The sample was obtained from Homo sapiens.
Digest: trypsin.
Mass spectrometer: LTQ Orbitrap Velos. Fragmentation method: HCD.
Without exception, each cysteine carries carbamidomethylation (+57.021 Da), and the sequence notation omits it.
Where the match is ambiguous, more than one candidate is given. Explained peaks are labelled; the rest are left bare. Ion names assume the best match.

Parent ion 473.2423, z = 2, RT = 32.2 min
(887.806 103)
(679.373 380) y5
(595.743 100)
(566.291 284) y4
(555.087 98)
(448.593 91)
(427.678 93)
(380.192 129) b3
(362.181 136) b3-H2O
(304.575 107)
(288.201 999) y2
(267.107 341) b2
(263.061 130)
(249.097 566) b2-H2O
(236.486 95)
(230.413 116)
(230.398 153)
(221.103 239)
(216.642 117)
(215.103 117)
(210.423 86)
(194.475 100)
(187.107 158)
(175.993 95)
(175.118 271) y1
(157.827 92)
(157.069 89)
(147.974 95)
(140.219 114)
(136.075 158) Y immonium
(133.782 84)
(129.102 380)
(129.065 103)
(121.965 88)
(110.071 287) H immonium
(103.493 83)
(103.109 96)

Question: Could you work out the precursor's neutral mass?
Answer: The calculation (m/z − 1.00728) × 2 returns 944.470 Da.

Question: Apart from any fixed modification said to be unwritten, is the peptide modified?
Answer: No.

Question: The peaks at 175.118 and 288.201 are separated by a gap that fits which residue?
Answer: The gap is 113.083, which matches leucine or isoleucine (L/I), residue mass 113.084.

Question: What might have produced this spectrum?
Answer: EHIYDLR
Confidence: 0.95
Runners-up: n/a

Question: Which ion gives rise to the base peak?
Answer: The ion observed at m/z 288.201 is y2. It represents the last 2 residues (LR), charge 1+.